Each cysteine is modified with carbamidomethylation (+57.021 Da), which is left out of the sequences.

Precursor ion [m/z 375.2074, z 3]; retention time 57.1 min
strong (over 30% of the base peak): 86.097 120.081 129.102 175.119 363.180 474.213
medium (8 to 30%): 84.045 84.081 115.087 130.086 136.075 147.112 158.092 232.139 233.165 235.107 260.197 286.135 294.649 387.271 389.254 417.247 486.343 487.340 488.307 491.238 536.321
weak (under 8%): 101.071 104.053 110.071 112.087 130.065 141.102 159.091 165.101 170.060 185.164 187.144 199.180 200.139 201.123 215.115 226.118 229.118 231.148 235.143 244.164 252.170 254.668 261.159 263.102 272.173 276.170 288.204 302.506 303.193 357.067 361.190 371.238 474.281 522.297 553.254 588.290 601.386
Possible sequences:
- FKLFPQMGR (confidence 0.99)
Intensity explained: 60%
Cleavages seen: 7 of 8
Neutral mass: 1122.600 Da
Peak labels:
imm(Q-NH3) 84.045
imm(K-NH3) 84.081
imm(L/I) 86.097
imm(Q) 101.071
imm(M) 104.053
imm(R-NH3) 112.087
imm(F) 120.081
y1-NH3 158.092
y1 175.119
y2-NH3 215.115
internal PQ 226.118
y2 232.139
internal LF-CO 233.165
internal LF 261.159
b2 276.170
y5-NH3^2+ 286.135
y5^2+ 294.649
y3 363.180
b3 389.254
y4-NH3 474.213
y4 491.238
b4 536.321
y5 588.290

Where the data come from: Organism of origin: Nasonia vitripennis. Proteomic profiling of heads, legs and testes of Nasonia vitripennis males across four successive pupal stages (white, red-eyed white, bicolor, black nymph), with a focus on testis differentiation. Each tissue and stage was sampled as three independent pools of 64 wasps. Protein cleavage by trypsin. Spectra from Q Exactive HF.